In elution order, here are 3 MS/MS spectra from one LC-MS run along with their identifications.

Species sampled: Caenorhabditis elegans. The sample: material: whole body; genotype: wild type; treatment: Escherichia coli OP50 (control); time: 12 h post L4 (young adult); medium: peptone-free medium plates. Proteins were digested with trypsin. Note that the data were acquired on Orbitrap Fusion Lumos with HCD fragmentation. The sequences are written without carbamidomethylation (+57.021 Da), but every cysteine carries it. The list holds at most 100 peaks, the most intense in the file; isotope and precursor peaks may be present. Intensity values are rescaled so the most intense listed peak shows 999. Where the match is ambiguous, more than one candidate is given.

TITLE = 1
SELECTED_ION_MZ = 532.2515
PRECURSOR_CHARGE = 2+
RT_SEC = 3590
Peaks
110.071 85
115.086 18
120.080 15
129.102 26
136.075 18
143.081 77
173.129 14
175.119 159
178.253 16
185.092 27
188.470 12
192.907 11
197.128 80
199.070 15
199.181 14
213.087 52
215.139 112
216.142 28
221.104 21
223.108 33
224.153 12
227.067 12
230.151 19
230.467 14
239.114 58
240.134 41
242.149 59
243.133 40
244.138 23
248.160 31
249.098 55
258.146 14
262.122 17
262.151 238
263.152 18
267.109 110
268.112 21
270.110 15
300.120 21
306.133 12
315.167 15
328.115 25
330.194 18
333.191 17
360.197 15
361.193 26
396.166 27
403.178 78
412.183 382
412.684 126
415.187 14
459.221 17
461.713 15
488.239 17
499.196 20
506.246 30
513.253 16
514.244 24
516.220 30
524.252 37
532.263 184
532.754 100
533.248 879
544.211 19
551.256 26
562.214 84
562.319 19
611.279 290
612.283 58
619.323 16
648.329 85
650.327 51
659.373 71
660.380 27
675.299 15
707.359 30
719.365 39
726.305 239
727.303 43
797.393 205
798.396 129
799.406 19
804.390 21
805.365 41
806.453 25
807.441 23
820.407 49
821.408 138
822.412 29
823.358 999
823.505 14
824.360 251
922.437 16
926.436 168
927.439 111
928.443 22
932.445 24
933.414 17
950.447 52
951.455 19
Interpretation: HEFVNFDR
Match probability: 98%
Monoisotopic mass: 1062.4883 Da; Mass error: +0.1 ppm; Backbone bonds with an ion: 5 of 7
Interpreted peaks: Imm-H at 110.071, Imm-F at 120.080, y1+ at 175.119, a2+ at 239.114, b2-H2O+ at 249.098, b2+ at 267.109, b2+ iso1 at 268.112, b3-H2O+ at 396.166, y4-H2O+ at 533.248, y4+ at 551.256, y5+ at 650.327, y6+ at 797.393, y6+ iso1 at 798.396, y6+ iso2 at 799.406, y7+ at 926.436, y7+ iso1 at 927.439, y7+ iso2 at 928.443

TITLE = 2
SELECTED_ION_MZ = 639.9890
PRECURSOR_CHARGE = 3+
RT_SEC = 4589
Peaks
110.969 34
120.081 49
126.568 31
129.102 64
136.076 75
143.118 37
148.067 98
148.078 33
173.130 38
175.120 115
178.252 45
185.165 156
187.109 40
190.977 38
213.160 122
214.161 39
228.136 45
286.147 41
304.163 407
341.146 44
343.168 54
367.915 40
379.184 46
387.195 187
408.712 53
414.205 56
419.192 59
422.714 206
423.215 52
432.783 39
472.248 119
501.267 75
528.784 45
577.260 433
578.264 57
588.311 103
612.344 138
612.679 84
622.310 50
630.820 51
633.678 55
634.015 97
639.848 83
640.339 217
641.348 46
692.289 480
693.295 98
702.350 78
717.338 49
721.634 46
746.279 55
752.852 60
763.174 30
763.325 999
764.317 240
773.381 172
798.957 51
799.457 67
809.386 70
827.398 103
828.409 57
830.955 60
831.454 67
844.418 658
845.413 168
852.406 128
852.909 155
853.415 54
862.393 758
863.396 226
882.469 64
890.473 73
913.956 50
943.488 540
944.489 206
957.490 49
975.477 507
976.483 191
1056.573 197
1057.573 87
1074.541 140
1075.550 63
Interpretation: TGKDVSNAAVIVADSADER
Match probability: 99%
Monoisotopic mass: 1916.9439 Da; Mass error: +0.6 ppm; Backbone bonds with an ion: 12 of 18
Interpreted peaks: y1+ at 175.120, int VI-CO at 185.165, int VS at 187.109, int VI at 213.160, int VI iso1 at 214.161, y2+ at 304.163, b8++ at 387.195, b9-NH3++ at 414.205, y3+ at 419.192, b9++ at 422.714, b9++ iso1 at 423.215, b10++ at 472.248, b5+ at 501.267, y5+ at 577.260, y5+ iso1 at 578.264, y6+ at 692.289, y6+ iso1 at 693.295, b7+ at 702.350, y7+ at 763.325, b8+ at 773.381, b9-NH3+ at 827.398, b9+ at 844.418, y8+ at 862.393, y8+ iso1 at 863.396, b10+ at 943.488, b10+ iso1 at 944.489, y9+ at 975.477, y9+ iso1 at 976.483, b11+ at 1056.573, b11+ iso1 at 1057.573, y10+ at 1074.541, y10+ iso1 at 1075.550

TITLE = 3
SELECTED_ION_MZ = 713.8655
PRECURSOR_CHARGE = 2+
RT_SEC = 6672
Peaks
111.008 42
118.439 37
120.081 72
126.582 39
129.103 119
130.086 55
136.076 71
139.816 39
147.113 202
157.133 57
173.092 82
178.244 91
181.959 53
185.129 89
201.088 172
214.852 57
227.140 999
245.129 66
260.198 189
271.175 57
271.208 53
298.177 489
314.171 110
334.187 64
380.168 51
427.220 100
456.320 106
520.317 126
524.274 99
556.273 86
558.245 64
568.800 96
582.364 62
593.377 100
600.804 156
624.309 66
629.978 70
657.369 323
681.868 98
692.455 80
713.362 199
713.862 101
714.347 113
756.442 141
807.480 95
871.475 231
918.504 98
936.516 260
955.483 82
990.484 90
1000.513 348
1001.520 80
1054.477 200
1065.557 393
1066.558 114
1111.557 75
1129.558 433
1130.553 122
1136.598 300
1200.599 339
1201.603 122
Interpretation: (+42.01)-ALAEEDVHM(+15.99)IIK
Match probability: 99%
Monoisotopic mass: 1425.7174 Da; Mass error: -0.6 ppm; Backbone bonds with an ion: 9 of 11
Interpreted peaks: y1-H2O+ at 129.103, y1-NH3+ at 130.086, y1+ at 147.113, int LA-CO at 157.133, int AE-CO at 173.092, int LA at 185.129, int AE at 201.088, b2+ at 227.140, y2+ at 260.198, b3+ at 298.177, int LAE at 314.171, b4+ at 427.220, y4-CH4SO+ at 456.320, y4+ at 520.317, y9-H2O++ at 556.273, y10-CH4SO++ at 568.800, y5-CH4SO+ at 593.377, y10++ at 600.804, y5+ at 657.369, p-CH4SO++ at 681.868, y6+ at 756.442, y7-CH4SO+ at 807.480, y7+ at 871.475, y8-CH4SO+ at 936.516, y8+ at 1000.513, y8+ iso1 at 1001.520, y9-CH4SO+ at 1065.557, y9-CH4SO+ iso1 at 1066.558, y9-H2O+ at 1111.557, y9+ at 1129.558, y9+ iso1 at 1130.553, y10-CH4SO+ at 1136.598, y10+ at 1200.599, y10+ iso1 at 1201.603